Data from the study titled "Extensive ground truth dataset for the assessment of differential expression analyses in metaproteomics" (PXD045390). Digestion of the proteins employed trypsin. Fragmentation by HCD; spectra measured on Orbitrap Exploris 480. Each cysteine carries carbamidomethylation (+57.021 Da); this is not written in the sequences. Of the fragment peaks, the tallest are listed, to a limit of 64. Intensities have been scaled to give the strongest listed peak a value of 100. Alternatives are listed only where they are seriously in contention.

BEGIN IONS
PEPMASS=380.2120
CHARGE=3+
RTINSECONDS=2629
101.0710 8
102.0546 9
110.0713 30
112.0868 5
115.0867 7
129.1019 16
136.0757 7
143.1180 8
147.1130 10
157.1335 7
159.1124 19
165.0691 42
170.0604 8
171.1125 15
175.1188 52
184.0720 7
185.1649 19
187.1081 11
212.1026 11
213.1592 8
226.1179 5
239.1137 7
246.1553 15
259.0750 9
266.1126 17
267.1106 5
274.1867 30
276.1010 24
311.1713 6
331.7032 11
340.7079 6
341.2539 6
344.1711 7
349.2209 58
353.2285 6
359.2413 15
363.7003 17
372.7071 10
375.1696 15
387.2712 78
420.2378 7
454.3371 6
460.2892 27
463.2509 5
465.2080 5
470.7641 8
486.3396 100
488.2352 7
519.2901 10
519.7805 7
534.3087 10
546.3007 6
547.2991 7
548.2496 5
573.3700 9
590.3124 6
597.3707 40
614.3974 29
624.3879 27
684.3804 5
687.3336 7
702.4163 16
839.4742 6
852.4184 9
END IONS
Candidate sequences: {"TPTHELTIAR": "99%"}
Modified residues: none | Elemental formula: C49H83N15O16 | Mass error: -0.0 ppm | Intensity explained: 23% | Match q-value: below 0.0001 | Order not shown by the fragments: none
Fragment matches: [(175.1188, "y1"), (246.1553, "y2"), (359.2413, "y3"), (460.2892, "y4"), (573.3700, "y5"), (702.4163, "y6"), (839.4742, "y7"), (420.2378, "y7++"), (470.7641, "y8++"), (519.2901, "y9++"), (548.2496, "b5-H2O"), (171.1125, "a2"), (465.2080, "internal-PTHE"), (102.0546, "imm. E"), (110.0713, "imm. H"), (112.0868, "imm. R-NH3")]